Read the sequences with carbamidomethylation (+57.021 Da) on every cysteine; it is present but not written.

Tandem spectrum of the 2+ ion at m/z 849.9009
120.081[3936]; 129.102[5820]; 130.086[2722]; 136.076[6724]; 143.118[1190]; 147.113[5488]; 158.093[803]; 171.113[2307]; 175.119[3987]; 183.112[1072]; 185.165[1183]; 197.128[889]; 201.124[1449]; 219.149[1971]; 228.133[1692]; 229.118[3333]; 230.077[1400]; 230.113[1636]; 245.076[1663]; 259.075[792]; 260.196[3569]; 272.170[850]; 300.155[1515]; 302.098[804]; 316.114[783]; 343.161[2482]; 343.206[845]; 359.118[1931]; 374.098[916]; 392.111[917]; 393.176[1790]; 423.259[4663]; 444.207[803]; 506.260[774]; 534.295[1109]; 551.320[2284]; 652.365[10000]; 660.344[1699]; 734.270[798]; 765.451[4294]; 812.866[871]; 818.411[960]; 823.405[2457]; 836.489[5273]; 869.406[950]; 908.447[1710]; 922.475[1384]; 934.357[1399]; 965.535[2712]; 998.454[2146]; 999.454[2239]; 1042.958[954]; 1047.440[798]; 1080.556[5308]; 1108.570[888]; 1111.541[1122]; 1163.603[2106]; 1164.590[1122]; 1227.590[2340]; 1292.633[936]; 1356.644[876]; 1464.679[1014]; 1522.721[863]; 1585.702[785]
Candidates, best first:
  IGGDEM(ox)DEAITQYIK (prob. 99%)
Elemental formula: C72H115N17O28S
Theoretical neutral mass: 1697.7818 Da
Precursor error: +3.2 ppm
Share of listed intensity explained: 65%
Backbone bonds with an ion: 14 of 14
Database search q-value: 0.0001
Order not shown by the fragments: none
Peak annotations:
| m/z | ion |
|---|---|
| 147.113 | y1 |
| 260.196 | y2 |
| 423.259 | y3 |
| 551.320 | y4 |
| 652.365 | y5 |
| 765.451 | y6 |
| 836.489 | y7 |
| 965.535 | y8 |
| 1080.556 | y9 |
| 1227.590 | y10 |
| 1356.644 | y11 |
| 1585.702 | y14 |
| 171.113 | b2 |
| 228.133 | b3 |
| 343.161 | b4 |
| 734.270 | b7 |
| 129.102 | y1-H2O |
| 130.086 | y1-NH3 |
| 534.295 | y4-NH3 |
| 1292.633 | y11-CH4SO |
| 1464.679 | y13-CH4SO |
| 143.118 | a2 |
| 230.077 | int. GGD |
| 230.113 | int. TQ |
| 245.076 | int. DE |
| 302.098 | int. GDE |
| 316.114 | int. DEA |
| 359.118 | int. GGDE |
| 374.098 | int. DEM(ox)-H2O |
| 392.111 | int. DEM(ox) |
| 393.176 | int. TQY |
| 506.260 | int. ITQY |
| 136.076 | immonium Y |

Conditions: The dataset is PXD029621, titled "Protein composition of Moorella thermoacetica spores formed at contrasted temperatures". Sample origin: Moorella thermoacetica ATCC 39073. Conditions of this sample: strain: ATCC 39073; material: spores; treatment: sporulation at 55 °C; medium: meat liver agar; extract: total spore protein extract. Proteins were subjected to digestion with trypsin. Fragmentation: HCD; instrument: Exactive Plus.